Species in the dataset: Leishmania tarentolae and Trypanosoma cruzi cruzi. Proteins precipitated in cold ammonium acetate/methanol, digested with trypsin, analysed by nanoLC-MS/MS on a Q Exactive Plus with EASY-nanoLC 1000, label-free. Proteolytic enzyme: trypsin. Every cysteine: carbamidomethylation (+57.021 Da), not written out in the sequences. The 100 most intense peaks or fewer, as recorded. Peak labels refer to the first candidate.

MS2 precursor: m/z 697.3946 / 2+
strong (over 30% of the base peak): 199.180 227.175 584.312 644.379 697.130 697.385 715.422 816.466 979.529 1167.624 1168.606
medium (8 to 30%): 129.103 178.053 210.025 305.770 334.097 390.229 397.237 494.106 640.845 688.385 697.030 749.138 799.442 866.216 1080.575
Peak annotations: 644.379 y6, 715.422 y7 +A, 816.466 y8 +T, 979.529 y9 +Y, 1080.575 y10 +T, 1167.624 y11 +S, 584.312 y11²⁺, 640.845 y12²⁺ +L, 227.175 b2 +IL, 129.103 y1-H2O, 799.442 y8-NH3, 397.237 b4-H2O, 199.180 a2, 688.385 prec-H2O²⁺
Rank 1: ILSTYTAGNRGLK
Confidence: 99%
Molecular formula: C61H104N18O19 | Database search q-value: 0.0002 | Measured neutral mass: 1392.775 Da